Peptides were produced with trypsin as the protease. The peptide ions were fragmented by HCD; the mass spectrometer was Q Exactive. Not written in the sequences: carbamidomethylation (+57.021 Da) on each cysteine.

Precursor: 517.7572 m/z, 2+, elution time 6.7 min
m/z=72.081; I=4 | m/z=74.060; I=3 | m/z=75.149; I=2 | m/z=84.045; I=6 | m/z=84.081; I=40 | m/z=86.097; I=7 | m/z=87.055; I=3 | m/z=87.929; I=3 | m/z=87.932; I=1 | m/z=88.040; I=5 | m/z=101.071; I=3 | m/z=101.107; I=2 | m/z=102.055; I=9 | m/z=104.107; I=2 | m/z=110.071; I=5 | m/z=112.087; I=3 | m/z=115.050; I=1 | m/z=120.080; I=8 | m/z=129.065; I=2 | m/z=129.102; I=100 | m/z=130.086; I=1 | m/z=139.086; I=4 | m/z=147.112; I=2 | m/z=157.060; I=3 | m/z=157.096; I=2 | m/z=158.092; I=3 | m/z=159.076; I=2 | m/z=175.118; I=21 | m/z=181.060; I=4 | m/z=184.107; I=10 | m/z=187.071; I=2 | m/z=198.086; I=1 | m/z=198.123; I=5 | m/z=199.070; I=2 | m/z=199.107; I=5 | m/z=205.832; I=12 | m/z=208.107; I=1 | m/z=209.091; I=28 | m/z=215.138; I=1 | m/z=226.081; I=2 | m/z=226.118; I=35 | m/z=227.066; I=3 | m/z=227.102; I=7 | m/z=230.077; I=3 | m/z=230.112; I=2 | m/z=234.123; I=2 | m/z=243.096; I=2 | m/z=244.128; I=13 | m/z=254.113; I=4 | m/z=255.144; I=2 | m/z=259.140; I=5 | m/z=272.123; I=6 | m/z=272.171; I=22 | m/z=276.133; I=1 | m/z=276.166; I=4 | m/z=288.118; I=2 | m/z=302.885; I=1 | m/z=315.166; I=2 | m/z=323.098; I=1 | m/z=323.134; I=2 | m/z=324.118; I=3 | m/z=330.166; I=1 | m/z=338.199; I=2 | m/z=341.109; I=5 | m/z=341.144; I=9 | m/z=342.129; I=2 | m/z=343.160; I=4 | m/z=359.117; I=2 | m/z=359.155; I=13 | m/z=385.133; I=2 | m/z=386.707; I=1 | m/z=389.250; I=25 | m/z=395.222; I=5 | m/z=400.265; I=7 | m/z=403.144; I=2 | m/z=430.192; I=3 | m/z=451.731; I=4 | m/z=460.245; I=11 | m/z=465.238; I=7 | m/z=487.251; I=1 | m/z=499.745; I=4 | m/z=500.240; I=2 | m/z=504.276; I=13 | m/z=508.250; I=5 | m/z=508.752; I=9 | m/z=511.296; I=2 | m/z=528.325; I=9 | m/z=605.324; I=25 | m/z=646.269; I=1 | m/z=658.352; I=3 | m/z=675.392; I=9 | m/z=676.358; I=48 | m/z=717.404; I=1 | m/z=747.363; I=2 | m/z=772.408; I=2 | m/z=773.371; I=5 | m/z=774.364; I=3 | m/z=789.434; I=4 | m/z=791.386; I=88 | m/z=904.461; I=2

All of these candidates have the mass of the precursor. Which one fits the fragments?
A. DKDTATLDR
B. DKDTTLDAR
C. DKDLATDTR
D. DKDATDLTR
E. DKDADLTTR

D - DKDATDLTR. b and y ions with a match: 7 for A, 6 for B, 7 for C, 12 for D and 9 for E.

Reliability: 99%
Interpreted peaks: 74.060 (T immonium) | 84.081 (K-NH3 immonium) | 86.097 (L/I immonium) | 88.040 (a1) | 101.107 (K immonium) | 112.087 (R-NH3 immonium) | 158.092 (y1-NH3) | 159.076 (int(DA-CO)) | 175.118 (y1) | 187.071 (int(DA)) | 215.138 (int(LT)) | 226.118 (b2-H2O) | 227.102 (b2-NH3) | 244.128 (b2) | 259.140 (y2-NH3) | 276.166 (y2) | 288.118 (int(DAT)) | 315.166 (int(KDA)) | 330.166 (int(TDL)) | 341.144 (b3-H2O) | 342.129 (b3-NH3) | 359.155 (b3) | 389.250 (y3) | 403.144 (int(DATD)) | 430.192 (b4) | 451.731 (y8-NH3(2+)) | 460.245 (y8(2+)) | 487.251 (y4-NH3) | 504.276 (y4) | 508.752 (precursor-H2O(2+)) | 605.324 (y5) | 646.269 (b6) | 658.352 (y6-H2O) | 676.358 (y6) | 773.371 (y7-H2O) | 774.364 (y7-NH3) | 791.386 (y7)